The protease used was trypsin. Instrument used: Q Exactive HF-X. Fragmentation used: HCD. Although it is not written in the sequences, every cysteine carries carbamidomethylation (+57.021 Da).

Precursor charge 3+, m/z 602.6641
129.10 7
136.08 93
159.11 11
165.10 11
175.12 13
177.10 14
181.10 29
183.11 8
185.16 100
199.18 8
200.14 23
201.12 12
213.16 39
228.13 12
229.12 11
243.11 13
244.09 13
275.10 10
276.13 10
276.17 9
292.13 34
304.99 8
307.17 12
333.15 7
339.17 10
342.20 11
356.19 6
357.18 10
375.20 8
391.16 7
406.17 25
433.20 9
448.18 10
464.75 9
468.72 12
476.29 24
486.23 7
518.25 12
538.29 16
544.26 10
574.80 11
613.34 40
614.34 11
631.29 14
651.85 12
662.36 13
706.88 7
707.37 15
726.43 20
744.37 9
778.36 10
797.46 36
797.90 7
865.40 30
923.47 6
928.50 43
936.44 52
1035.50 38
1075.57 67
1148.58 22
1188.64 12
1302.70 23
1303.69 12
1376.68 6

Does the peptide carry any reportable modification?
No, nothing to report.

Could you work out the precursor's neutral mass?
Take the m/z, subtract 1.00728, multiply what remains by 3, and you get 1804.970 Da.

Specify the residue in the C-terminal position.
It is arginine (R).

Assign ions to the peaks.
immonium Y: 136.08
y1: 175.12
internal SL-H2O: 183.11
a2: 185.16
internal NI-CO: 200.14
internal SL: 201.12
b2: 213.16
internal NI: 228.13
internal QN: 243.11
y2: 276.17
internal YQ: 292.13
y5++: 307.17
internal QNI: 356.19
internal NIF: 375.20
internal YQN: 406.17
y8++: 464.75
y4: 476.29
y9++: 538.29
y5: 613.34
y11++: 651.85
y12-H2O++: 706.88
y12-NH3++: 707.37
y6: 726.43
y7: 797.46
y8: 928.50
y9: 1075.57
y11: 1302.70

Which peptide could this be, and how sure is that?
LVYQNIFMAIHSLTR 0.99